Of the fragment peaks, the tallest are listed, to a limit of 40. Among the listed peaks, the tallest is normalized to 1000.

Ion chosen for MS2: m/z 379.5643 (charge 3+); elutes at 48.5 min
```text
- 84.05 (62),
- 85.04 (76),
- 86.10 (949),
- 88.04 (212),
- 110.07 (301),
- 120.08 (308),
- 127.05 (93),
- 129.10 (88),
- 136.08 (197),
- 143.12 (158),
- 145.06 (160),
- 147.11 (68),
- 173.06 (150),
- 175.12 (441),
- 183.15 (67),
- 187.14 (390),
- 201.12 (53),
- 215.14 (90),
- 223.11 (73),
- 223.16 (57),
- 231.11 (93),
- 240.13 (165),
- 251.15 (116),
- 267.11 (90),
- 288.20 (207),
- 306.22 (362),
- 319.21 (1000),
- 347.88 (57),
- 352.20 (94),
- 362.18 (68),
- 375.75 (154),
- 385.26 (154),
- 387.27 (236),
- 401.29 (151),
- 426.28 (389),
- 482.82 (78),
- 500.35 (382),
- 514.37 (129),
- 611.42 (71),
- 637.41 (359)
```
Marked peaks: 86.10 imm. L/I; 88.04 a1; 110.07 imm. H; 145.06 a2; 173.06 b2; 175.12 y1; 187.14 internal LT-CO; 215.14 internal LT; 223.16 internal IH-CO; 251.15 internal IH; 288.20 y2; 319.21 y5++; 352.20 internal TIH; 375.75 y6++; 387.27 y3; 426.28 y7++; 482.82 y8++; 500.35 y4; 637.41 y5
Best candidate: DGLTIHLVIR (confidence 0.99)
PTMs: none
Theoretical neutral mass: 1135.6713 Da
Precursor mass error: -0.2 ppm
Cleavages seen: 8 of 9
Residues whose order the peaks leave open: D1-G2

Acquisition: Material from Psylliodes chrysocephalus was analysed. Sample conditions: material: whole body, adult females (pool of 4). Proteins were cut into peptides with trypsin. Note that the data were acquired on Q Exactive with HCD fragmentation.